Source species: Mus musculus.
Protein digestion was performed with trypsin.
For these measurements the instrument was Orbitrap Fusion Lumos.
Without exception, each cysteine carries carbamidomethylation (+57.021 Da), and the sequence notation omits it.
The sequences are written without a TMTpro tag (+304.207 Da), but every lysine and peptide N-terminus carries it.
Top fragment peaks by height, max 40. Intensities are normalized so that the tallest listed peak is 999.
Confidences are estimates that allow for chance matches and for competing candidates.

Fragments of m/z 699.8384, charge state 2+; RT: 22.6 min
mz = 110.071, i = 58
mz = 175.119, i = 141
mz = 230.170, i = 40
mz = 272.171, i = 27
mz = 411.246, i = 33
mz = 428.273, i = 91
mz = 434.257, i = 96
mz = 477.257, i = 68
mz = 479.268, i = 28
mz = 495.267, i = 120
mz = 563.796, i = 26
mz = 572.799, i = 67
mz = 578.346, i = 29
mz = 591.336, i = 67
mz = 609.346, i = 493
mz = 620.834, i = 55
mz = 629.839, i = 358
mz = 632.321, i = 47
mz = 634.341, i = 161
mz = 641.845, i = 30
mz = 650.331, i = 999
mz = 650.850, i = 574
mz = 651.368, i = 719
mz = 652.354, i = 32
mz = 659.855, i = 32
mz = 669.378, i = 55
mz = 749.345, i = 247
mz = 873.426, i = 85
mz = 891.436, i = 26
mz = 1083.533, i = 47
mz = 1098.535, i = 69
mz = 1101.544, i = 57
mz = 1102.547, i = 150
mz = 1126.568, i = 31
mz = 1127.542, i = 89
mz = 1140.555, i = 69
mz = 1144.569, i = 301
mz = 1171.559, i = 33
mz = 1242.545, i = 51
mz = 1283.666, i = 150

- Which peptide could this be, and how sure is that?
  ETDPGS(ph)PRR
Confidence: near certain

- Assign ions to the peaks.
  175.119: y1 +R | 428.273: y3 +PR | 749.345: y6 +PGS(ph) | 434.257: b1 +E | 650.331: b3 +TD | 411.246: y3-NH3 | 651.368: y6-H3PO4 | 632.321: b3-H2O | 873.426: b6-H3PO4 | 563.796: b8-H3PO4++ | 650.850: parent-H3PO4++

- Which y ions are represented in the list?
  y1, y3 and y6.

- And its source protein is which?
  Vigilin (Hdlbp, Q8VDJ3), residues 939 to 947.

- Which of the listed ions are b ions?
  b1 and b3.

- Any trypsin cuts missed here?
  1: after R8.